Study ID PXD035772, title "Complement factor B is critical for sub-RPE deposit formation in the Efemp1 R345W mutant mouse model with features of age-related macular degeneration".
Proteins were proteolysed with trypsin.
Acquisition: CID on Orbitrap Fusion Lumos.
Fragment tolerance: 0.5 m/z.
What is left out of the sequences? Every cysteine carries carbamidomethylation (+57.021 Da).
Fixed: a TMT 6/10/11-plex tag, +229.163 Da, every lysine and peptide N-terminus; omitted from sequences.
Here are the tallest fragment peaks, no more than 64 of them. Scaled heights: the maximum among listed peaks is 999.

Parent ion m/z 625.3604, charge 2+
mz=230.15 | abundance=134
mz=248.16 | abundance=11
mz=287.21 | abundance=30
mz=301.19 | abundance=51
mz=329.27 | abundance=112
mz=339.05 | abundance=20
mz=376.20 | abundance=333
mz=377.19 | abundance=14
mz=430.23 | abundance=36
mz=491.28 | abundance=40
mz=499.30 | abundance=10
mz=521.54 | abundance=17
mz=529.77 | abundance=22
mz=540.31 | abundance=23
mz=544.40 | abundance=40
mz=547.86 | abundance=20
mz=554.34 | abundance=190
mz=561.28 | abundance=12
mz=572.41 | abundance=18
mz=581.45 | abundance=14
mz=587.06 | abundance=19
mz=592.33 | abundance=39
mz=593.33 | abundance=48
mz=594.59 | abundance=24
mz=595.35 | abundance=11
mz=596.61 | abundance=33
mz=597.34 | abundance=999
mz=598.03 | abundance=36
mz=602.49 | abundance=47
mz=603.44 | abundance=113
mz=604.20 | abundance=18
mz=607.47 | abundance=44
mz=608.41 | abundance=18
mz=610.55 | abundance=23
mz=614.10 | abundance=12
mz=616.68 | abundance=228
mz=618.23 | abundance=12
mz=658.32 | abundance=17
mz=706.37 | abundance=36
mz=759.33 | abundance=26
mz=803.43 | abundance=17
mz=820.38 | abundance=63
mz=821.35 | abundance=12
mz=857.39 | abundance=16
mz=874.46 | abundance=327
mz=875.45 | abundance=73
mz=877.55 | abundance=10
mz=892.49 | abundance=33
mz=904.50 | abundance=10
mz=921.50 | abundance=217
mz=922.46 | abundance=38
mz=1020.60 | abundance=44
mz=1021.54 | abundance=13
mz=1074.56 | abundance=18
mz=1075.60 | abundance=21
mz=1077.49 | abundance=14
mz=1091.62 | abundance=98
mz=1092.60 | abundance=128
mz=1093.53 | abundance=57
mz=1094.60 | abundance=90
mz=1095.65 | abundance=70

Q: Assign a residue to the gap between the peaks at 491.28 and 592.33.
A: The gap is 101.05, which matches threonine (T), residue mass 101.05.

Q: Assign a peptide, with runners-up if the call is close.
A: {"VTNNTDK": 0.99}

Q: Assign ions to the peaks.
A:
376.20,y1
491.28,y2
592.33,y3
706.37,y4
820.38,y5
921.50,y6
329.27,b1
430.23,b2
544.40,b3
759.33,b5
874.46,b6
301.19,a1
616.68,parent-H2O++
377.19,y1 13C
821.35,y5 13C
875.45,b6 13C
922.46,y6 13C

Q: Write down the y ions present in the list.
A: y1, y2, y3, y4, y5 and y6.

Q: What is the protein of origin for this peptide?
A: S-arrestin (Sag, P20443), residues 227 to 233.